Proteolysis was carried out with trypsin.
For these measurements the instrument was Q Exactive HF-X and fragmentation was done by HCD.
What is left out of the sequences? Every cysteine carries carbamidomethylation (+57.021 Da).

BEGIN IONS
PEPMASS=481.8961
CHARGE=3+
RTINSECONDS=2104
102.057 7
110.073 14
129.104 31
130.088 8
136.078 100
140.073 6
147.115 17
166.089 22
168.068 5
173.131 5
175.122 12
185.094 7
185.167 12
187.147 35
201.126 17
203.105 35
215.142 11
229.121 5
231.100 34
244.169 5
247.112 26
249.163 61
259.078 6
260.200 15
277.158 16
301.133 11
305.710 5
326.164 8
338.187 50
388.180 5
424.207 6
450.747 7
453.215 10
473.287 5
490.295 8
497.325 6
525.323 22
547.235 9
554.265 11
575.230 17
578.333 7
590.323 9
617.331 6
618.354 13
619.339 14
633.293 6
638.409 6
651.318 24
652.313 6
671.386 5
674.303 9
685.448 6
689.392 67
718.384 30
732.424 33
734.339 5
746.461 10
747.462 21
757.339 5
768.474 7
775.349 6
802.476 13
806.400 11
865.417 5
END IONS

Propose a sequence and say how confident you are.
EYYHVTPTDYR [secure]

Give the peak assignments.
102.057: a1
110.073: imm H
136.078: imm Y
175.122: y1
326.164: y5^2
338.187: y2
388.180: b6-H2O^2
453.215: y3
554.265: y4
575.230: b4-H2O
651.318: y5
674.303: b5-H2O
775.349: b6-H2O

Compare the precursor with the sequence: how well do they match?
Calculated m/z: 481.8895; error: +13.7 ppm.

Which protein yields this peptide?
HTH araC/xylS-type domain-containing protein (CKN69_03295, A0A7Z8D2A5, Carnobacterium divergens), residues 252 to 262.

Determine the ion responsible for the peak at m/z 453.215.
m/z 453.215 is y3: the last 3 residues (DYR), charge 1+.

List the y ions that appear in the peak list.
y1, y2, y3, y4 and y5.